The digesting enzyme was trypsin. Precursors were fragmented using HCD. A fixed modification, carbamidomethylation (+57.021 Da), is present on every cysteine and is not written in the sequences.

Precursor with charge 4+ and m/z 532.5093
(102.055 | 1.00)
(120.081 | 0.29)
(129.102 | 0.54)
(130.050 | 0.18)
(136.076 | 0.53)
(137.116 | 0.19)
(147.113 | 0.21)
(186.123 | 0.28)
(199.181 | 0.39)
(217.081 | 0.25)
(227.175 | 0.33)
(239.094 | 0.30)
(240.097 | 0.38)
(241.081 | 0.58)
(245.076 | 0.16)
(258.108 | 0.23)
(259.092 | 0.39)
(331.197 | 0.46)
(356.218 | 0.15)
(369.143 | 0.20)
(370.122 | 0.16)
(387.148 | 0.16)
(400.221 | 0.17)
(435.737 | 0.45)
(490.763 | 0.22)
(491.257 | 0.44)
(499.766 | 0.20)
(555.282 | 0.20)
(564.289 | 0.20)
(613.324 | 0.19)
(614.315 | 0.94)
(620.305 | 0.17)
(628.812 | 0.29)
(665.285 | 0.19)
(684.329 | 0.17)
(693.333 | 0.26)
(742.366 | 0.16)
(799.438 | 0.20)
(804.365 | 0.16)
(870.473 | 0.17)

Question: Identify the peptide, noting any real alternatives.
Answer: ILEQEEEEEQAGKPGEPSK
Match confidence: near certain
Lower-ranked matches: none close

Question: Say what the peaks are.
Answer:
102.055,imm(E)
129.102,y1-H2O+
147.113,y1+
186.123,GK internal
199.181,a2+
227.175,b2+
240.097,EQ-H2O internal
241.081,EE-H2O internal
258.108,EQ internal
259.092,EE internal
331.197,y3+
356.218,b3+
400.221,y8++
435.737,y9++
490.763,y10-H2O++
491.257,y10-NH3++
499.766,y10++
555.282,y11-H2O++
564.289,y11++
613.324,b5+
614.315,y6+
620.305,y12-NH3++
628.812,y12++
684.329,y13-H2O++
693.333,y13++
742.366,b6+
799.438,y8+
870.473,y9+

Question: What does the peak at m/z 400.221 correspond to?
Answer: m/z: 400.221 | Ion: y8++ | Description: the last 8 residues (GKPGEPSK), charge 2+

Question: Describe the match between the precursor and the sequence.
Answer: The error is +3.1 ppm relative to the theoretical m/z of 532.5077.